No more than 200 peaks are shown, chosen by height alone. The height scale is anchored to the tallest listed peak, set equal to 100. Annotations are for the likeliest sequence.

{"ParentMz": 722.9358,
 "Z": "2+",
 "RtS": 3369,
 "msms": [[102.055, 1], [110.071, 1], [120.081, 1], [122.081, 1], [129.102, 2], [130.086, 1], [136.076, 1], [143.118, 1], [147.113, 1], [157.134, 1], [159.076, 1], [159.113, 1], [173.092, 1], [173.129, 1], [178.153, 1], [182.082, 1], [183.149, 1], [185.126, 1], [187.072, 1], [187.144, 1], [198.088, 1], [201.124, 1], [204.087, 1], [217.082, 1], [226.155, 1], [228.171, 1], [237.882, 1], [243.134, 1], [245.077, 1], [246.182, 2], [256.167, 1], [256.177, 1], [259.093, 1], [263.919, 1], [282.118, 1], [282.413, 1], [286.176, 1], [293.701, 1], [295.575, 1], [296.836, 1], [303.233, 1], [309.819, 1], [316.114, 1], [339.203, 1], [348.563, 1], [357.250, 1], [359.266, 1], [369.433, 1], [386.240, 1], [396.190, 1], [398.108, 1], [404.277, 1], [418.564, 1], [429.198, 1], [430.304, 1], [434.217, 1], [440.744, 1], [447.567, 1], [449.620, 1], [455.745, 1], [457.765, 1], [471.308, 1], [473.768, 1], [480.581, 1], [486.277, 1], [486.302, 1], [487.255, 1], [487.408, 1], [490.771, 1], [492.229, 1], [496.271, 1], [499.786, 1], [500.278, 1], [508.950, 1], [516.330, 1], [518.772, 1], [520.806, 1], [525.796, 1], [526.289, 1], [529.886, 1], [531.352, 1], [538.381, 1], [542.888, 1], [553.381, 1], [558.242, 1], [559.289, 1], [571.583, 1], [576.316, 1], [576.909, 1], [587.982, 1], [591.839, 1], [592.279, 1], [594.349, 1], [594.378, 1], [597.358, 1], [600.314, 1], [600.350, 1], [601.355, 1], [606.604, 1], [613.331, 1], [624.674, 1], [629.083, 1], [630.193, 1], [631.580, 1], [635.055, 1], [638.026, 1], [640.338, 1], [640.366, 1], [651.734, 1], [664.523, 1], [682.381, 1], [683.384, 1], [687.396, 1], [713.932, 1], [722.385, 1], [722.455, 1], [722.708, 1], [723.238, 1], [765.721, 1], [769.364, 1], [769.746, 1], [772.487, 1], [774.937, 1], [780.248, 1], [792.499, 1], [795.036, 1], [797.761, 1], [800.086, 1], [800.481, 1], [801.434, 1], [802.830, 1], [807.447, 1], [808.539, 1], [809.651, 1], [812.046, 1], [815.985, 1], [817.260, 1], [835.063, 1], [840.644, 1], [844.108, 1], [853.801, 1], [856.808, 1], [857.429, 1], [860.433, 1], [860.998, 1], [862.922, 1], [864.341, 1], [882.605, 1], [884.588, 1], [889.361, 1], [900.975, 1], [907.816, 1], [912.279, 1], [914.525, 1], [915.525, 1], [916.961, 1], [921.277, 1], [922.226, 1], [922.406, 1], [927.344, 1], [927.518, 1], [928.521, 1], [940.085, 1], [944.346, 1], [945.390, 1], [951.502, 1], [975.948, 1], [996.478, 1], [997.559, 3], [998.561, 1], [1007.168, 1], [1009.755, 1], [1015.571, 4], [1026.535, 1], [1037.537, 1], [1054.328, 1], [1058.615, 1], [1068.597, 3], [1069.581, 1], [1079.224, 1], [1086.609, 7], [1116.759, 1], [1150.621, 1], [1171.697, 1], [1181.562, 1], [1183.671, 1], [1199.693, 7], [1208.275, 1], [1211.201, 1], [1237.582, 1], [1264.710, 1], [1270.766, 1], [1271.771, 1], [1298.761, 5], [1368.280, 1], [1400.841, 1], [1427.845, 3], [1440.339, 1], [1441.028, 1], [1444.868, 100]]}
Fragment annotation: y1 +K (147.113); y2 +V (246.182); y3 +L (359.266); y4 +A (430.304); y5 +T (531.352); b2 +RV (256.177); b4 +FI (516.330); b6 +GN (687.396); b7 +L (800.481); b8 +N (914.525); b8(2+) (457.765); b9 +T (1015.571); b10 +A (1086.609); b11 +L (1199.693); b11(2+) (600.350); b12 +V (1298.761); y1-18 (129.102); y1-17 (130.086); y2-18 (228.171); y12-18 (1270.766); b9-18 (997.559); b10-18 (1068.597); b10-17 (1069.581); b11-17(2+) (591.839); a7 (772.487); a10 (1058.615); a11 (1171.697); precursor-18(2+) (713.932); precursor (1444.868); internal-TAL (286.176); imm. F (120.081); b8 13C (915.525); b9-18 13C (998.561); y12-18 13C (1271.771)
Top candidate: RVFIGNLNTALVK (80%); alternatively RVFIGNLNTAIVK (5%)
Observed mass: 1443.857 Da

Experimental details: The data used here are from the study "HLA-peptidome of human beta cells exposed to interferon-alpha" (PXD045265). Material from Homo sapiens was analysed. Sample details: strain: ECN90 beta-cell line; material: pancreatic beta cells; treatment: interferon-alpha; fraction: odd HPLC fractions pool. No digest: the peptides were measured without adding a protease. Instrument | Q Exactive HF.